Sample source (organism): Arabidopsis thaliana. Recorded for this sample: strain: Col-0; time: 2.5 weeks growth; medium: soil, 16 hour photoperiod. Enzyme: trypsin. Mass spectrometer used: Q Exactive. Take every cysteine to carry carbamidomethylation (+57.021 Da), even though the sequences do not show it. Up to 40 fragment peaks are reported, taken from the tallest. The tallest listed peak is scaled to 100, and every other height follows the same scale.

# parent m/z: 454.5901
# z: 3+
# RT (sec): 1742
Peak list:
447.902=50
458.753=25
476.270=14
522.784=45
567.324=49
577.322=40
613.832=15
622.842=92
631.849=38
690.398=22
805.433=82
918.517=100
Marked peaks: y4 476.270, y5 +T 577.322, y6 +L 690.398, y7 +D 805.433, y8 +L 918.517, y10++ +SK 567.324, y11++ +E 631.849, y11-H2O++ 622.842
Top candidate: VESKLDLTDTIK [0.99]
Chemical formula: C59H104N14O22
Monoisotopic mass: 1360.7450 Da
Precursor mass error: +2.6 ppm
Cleavages seen: 7 of 11
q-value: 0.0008